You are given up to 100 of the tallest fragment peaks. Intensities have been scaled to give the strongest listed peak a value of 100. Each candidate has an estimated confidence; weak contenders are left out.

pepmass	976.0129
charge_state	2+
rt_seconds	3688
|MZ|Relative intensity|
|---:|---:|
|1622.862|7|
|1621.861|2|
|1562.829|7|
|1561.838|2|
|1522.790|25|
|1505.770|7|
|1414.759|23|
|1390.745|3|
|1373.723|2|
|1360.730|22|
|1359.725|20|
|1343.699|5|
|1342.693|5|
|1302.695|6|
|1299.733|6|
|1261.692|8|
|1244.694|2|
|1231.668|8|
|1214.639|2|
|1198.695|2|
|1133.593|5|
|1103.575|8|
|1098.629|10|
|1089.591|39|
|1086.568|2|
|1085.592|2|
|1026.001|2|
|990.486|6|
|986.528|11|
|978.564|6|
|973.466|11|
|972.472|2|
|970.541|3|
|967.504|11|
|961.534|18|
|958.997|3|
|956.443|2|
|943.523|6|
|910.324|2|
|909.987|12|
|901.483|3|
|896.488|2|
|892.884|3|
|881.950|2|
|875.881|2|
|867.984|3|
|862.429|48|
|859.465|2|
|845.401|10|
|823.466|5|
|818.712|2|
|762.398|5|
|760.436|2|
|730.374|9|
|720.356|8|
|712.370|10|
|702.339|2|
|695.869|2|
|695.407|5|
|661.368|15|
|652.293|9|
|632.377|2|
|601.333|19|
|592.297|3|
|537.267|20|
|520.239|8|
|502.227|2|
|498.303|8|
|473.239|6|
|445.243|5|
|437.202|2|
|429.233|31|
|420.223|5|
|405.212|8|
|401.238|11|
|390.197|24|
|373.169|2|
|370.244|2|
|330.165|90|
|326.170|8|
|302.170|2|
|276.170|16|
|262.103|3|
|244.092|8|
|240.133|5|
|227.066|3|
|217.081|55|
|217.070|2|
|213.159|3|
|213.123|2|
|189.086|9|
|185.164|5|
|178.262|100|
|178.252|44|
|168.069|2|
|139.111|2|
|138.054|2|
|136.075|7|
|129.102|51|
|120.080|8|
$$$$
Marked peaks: 262.10 (y2 +EN) | 390.20 (y3 +K) | 537.27 (y4 +F) | 652.29 (y5 +D) | 862.43 (y7 +PL) | 990.49 (y8 +Q) | 1103.58 (y9 +L) | 1231.67 (y10 +K) | 1302.70 (y11 +A) | 1359.73 (y12 +G) | 1522.79 (y13 +Y) | 1621.86 (y14 +V) | 217.08 (b2 +SE) | 330.17 (b3 +L) | 429.23 (b4 +V) | 592.30 (b5 +Y) | 720.36 (b7 +GA) | 961.53 (b9 +KL) | 1089.59 (b10 +Q) | 1299.73 (b12 +PL) | 1414.76 (b13 +D) | 1561.84 (b14 +F) | 909.99 (b16(2+) +KE) | 244.09 (y2-H2O) | 373.17 (y3-NH3) | 520.24 (y4-NH3) | 845.40 (y7-NH3) | 972.47 (y8-H2O) | 973.47 (y8-NH3) | 1214.64 (y10-NH3) | 1342.69 (y12-NH3) | 1505.77 (y13-NH3) | 859.47 (y15-NH3(2+)) | 702.34 (b7-H2O) | 943.52 (b9-H2O) | 189.09 (a2) | 302.17 (a3) | 401.24 (a4) | 967.50 (p-NH3(2+)) | 185.16 (internal LV-CO) | 213.16 (internal LV) | 276.17 (internal FK) | 326.17 (internal PLD) | 370.24 (internal KLQ) | 405.21 (internal FKE) | 420.22 (internal YGAK) | 473.24 (internal PLDF) | 601.33 (internal PLDFK) | 730.37 (internal PLDFKE) | 120.08 (imm. F) | 136.08 (imm. Y) | 1343.70 (y12-NH3 13C) | 1360.73 (y12 13C)
Plausible peptides:
#1 SELVYGAKLQPLDFKEN, 0.99
Protein match: Antithrombin-III (SERPINC1, P01008) | Taxon: Homo sapiens

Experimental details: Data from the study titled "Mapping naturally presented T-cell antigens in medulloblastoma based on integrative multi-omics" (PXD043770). The specimen is from Homo sapiens. Recorded for this sample: material: brain tumor tissue; clinical group: medulloblastoma; extract: HLA class II immunoprecipitation (Tü39 and L243). These peptides were analyzed without prior protease digestion. Instrument: Orbitrap Fusion Lumos (fragmentation by HCD).